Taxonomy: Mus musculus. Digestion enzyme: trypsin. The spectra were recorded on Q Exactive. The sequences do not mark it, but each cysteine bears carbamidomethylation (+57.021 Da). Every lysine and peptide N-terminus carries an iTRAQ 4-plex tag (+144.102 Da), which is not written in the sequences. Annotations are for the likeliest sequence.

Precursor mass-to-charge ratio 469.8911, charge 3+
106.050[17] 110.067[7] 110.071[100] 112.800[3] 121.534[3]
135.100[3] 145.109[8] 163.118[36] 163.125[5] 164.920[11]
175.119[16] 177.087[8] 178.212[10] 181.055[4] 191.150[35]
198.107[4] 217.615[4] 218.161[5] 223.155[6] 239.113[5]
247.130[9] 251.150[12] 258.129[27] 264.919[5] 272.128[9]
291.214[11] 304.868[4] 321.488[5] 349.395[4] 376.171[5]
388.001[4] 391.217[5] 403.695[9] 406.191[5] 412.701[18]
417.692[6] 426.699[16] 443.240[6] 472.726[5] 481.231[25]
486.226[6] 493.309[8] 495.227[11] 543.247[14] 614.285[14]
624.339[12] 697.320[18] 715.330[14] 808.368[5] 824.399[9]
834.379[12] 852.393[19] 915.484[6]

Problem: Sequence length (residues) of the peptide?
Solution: Its length is 11 residues.

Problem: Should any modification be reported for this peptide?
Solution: No modifications to list.

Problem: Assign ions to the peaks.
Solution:
H immonium	110.07
b6+	852.39
b5-H2O+	697.32
y1+	106.05
b6++	426.70
b4+	614.29
b5+	715.33
b3+	543.25
internal-HL	251.15
b6-H2O+	834.38
b7++	495.23
b3++	272.13
a6+	824.40
y2+	177.09
intact tag	145.11
internal-HL-CO	223.16
b7-H2O++	486.23
b6-H2O++	417.69
b2+	406.19
internal-TH	239.11
internal-THH	376.17
a1+	218.16

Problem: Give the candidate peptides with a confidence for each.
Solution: TCHATHHLEAS (confidence 99%)

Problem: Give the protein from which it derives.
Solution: Cilia and flagella associated protein 99 (Cfap99, A0A140LIX9), residues 638 to 648.

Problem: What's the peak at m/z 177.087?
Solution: What appears at m/z 177.087 is y2+, namely the last 2 residues (AS), charge 1+.